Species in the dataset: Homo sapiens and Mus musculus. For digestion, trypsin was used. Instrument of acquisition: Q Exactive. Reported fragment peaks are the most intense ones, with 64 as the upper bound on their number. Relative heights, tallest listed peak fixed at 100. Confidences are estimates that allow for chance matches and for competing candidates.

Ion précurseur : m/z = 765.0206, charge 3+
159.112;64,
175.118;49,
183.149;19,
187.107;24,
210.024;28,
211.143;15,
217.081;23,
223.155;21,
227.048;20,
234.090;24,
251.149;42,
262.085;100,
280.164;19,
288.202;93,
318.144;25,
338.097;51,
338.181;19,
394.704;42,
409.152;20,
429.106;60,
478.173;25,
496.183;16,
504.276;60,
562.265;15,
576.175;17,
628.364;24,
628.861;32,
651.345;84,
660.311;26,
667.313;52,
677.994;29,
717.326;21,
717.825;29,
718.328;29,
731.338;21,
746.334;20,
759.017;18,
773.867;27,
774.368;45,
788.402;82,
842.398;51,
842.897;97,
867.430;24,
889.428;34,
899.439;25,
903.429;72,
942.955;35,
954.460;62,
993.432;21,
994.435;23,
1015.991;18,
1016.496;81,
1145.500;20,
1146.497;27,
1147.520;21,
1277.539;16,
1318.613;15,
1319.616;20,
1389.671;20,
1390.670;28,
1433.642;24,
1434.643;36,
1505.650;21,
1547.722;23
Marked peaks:
y1 175.118
y2 288.202
y4 504.276
y5 651.345
y6 788.402
y6++ 394.704
y7 903.429
y11 1319.616
y11++ 660.311
y12 1434.643
y12++ 717.825
y13 1547.722
y13++ 774.368
y14++ 842.897
y15++ 899.439
y16++ 942.955
y17++ 1016.496
y17+++ 677.994
y18+++ 731.338
b2 262.085
b3 409.152
b4 496.183
b6 746.334
b10 1146.497
b11 1277.539
b13 1505.650
b4-H2O 478.173
b17-H2O++ 994.435
a2 234.090
precursor-H2O+++ 759.017
int SE 217.081
int LH-CO 223.155
int LH 251.149
y12++ iso1 718.328
Sequences that fit:
- TC(+57.02)FSLHLDGN(+0.98)MLDHFSELR (very likely, 95%)
Modified residues: carbamidomethylation on C2 and deamidation on N10
Elemental formula: C99H149N27O32S2
Precursor error: +4.2 ppm
Cleavages seen: 16 of 18
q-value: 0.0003
Source protein: Clustered mitochondria protein homolog (Cluh, Q5SW19)
Precursor neutral mass: 2292.040 Da